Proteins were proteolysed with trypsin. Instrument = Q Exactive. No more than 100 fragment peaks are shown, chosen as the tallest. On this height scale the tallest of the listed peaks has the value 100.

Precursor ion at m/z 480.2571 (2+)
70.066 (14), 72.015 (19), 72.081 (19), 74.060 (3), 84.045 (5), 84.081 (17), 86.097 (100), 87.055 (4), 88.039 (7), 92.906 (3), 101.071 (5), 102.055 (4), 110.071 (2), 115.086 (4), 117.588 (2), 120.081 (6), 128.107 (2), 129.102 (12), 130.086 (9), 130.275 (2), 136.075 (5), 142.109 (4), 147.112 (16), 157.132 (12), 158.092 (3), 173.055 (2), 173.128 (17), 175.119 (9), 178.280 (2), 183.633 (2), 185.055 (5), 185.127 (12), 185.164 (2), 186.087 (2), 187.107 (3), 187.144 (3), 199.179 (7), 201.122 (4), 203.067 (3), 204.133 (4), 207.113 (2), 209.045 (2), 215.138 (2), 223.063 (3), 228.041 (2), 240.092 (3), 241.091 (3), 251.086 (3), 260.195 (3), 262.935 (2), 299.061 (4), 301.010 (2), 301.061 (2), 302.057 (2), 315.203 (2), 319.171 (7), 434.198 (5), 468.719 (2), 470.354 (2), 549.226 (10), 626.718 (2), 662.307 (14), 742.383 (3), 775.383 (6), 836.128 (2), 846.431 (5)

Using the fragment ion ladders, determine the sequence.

The precursor has m/z 480.2571 and charge 2+, which gives a neutral mass of 958.500 Da.

From a start of water plus a proton (19.018), the y ions read from the C-terminal end:
y1 175.119: +156.101 = R
y3 319.171: +144.052 = a gap that could be G + S
y4 434.198: +115.027 = D
y5 549.226: +115.028 = D
y6 662.307: +113.081 = L/I
y7 775.383: +113.076 = L/I
y8 846.431: +71.048 = A
Step from the last y ion to MH+: 113.08 = L/I

Sequence with mass gaps: LALLDD[144.052 Da]R. I and L are not distinguished.

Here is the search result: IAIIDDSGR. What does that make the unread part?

SG accounts for the 144.052 gap (calc. 144.053).
The peptide's calculated mass is 958.508 Da.

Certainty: 99%
Annotated peaks:
86.10	L/I immonium
88.04	D immonium
157.13	a2
158.09	y1-NH3
175.12	y1
185.06	internal DS-H2O
185.13	b2
203.07	internal DS
319.17	y3
434.20	y4
549.23	y5
662.31	y6
775.38	y7
846.43	y8